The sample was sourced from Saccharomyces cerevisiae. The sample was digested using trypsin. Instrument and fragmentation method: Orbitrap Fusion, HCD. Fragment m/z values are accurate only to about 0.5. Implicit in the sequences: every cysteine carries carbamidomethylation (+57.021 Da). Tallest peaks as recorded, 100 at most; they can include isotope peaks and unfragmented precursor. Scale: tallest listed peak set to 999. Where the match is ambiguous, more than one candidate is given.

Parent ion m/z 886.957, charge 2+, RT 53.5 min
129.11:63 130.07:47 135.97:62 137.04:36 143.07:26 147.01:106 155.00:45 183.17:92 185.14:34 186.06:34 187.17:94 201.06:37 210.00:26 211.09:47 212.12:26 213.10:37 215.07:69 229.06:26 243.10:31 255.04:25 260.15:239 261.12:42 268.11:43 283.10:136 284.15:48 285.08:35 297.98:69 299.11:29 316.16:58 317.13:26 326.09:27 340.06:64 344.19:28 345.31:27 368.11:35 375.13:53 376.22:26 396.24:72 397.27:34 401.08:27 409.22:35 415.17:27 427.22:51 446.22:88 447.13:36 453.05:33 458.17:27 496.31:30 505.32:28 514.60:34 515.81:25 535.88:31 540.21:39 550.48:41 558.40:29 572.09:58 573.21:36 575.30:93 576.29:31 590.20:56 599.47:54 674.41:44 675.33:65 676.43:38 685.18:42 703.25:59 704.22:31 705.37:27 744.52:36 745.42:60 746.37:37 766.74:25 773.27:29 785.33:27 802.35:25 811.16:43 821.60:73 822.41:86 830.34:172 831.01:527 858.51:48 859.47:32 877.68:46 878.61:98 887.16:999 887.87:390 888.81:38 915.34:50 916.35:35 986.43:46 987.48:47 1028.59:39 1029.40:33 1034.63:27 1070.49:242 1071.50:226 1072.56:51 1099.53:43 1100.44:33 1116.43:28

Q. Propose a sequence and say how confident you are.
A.
#1 IPGQGSYPDIAVEADLK, secure, 99%

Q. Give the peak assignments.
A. 129.11: y1-H2O, 135.97: imm Y, 147.01: y1, 183.17: a2, 211.09: b2, 243.10: y2-NH3, 260.15: y2, 268.11: b3, 368.11: a4, 375.13: y3, 396.24: b4, 446.22: y4, 447.13: y4 isotope, 540.21: b6, 575.30: y5, 576.29: y5 isotope, 674.41: y6, 675.33: a7, 703.25: b7, 704.22: b7 isotope, 745.42: y7, 746.37: y7 isotope, 830.34: y16++, 858.51: y8, 859.47: y8 isotope, 915.34: b9, 916.35: b9 isotope, 1028.59: b10, 1070.49: y10, 1099.53: b11, 1100.44: b11 isotope

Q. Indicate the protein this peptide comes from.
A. DnaJ homolog 1, mitochondrial (MDJ1, P35191), residues 317 to 333.

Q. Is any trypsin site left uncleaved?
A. Zero.

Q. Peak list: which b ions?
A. b2, b3, b4, b6, b7, b9, b10 and b11.